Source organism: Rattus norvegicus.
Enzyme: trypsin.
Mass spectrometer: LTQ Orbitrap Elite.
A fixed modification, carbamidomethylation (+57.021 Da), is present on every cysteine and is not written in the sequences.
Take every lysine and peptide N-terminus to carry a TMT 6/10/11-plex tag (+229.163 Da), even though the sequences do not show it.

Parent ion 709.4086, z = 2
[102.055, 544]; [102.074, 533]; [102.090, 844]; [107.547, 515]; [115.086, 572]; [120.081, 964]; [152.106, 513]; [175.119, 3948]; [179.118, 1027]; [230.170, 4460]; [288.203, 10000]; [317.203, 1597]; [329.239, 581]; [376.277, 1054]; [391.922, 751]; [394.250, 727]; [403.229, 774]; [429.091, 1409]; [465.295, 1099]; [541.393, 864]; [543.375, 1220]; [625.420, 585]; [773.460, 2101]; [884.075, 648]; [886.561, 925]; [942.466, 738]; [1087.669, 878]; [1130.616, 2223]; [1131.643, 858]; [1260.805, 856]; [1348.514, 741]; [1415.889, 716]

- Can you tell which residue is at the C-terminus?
  It is arginine (R).

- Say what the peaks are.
    175.119 y1
  288.203 y2
  403.229 y3
  317.203 b1
  543.375 b3
  773.460 b5
  1130.616 b8
  102.055 E immonium
  230.170 tag ion

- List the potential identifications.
  SLLTEIEDLR (confidence 0.99)

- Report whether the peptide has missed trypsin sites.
  Zero missed sites.

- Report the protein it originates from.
  A-kinase anchoring protein 9 (Akap9, A0A0G2K548), residues 3032 to 3041; the same sequence is also encoded elsewhere (other genes: 1).

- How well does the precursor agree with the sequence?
  The m/z calculates to 709.4086, so the error is 0.0 ppm.